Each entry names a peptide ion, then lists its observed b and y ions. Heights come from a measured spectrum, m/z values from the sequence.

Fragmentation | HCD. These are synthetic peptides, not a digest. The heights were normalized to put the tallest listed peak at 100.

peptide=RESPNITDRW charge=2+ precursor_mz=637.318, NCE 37
205.097 12 y1
286.151 15 b2
292.643 3 b5++
349.185 2 b6++
361.198 92 y2
373.183 21 b3
399.709 4 b7++
451.230 4 y7++
470.236 2 b4
476.225 6 y3
535.273 40 b9++
577.273 12 y4
584.279 56 b5
690.357 8 y5
697.363 33 b6
798.410 17 b7
804.400 7 y6
901.453 31 y7
913.437 100 b8
988.485 33 y8
1117.527 21 y9

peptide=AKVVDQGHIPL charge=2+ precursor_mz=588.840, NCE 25
132.102 1 y1
200.139 9 b2
229.155 100 y2
299.208 5 b3
342.239 4 y3
398.276 3 b4
418.225 10 b8++
474.767 8 b9++
513.303 7 b5
523.293 2 b10++
536.319 1 y5
553.322 2 y10++
641.362 1 b6
664.378 4 y6
698.383 1 b7
779.405 4 y7
835.442 11 b8
878.473 8 y8
948.526 98 b9
977.541 9 y9

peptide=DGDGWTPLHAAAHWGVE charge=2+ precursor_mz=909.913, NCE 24
148.060 13 y1
490.230 22 y4
531.183 15 b5
594.301 11 y11++
627.289 10 y5
632.231 19 b6
644.825 15 y12++
665.302 18 b13++
698.326 5 y6
758.342 25 b14++
766.376 35 y14++
769.363 8 y7
786.853 32 b15++
836.387 100 b16++
840.400 11 y8
852.400 44 y16++
977.459 13 y9
979.427 12 b9
1050.464 6 b10
1121.501 6 b11
1187.596 49 y11
1192.538 11 b12
1288.643 8 y12
1329.597 15 b13

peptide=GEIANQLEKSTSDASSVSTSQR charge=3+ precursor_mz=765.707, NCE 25
175.119 3 y1
187.071 8 b2
300.155 16 b3
303.178 2 y2
371.193 11 b4
390.210 12 y3
426.215 2 y8++
485.235 5 b5
491.257 25 y4
492.261 8 b9++
519.247 2 y10++
535.777 2 b10++
578.289 100 y5
586.301 3 b11++
613.286 10 y12++
613.294 10 b6
629.817 6 b12++
677.358 42 y6
687.331 37 b13++
720.850 5 y14++
722.849 38 b14++
726.378 2 b7
764.390 52 y7
766.365 45 b15++
785.371 10 y15++
809.881 3 b16++
841.913 18 y16++
851.422 73 y8
855.421 8 b8
859.416 2 b17++
902.932 6 b18++
905.943 8 y17++
922.459 22 y9
962.964 27 y18++
998.483 27 y19++
1037.486 17 y10
1055.025 8 y20++
1070.548 6 b10
1124.518 21 y11
1171.595 9 b11
1258.627 5 b12
1373.654 5 b13
1444.691 3 b14

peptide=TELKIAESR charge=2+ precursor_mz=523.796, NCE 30
175.119 7 y1
231.098 70 b2
262.151 36 y2
344.182 14 b3
352.208 20 y6++
391.194 8 y3
408.751 47 y7++
462.231 54 y4
472.277 4 b4
473.272 8 y8++
575.315 100 y5
585.361 11 b5
656.398 4 b6
703.410 55 y6
785.440 6 b7
816.494 46 y7
945.536 1 y8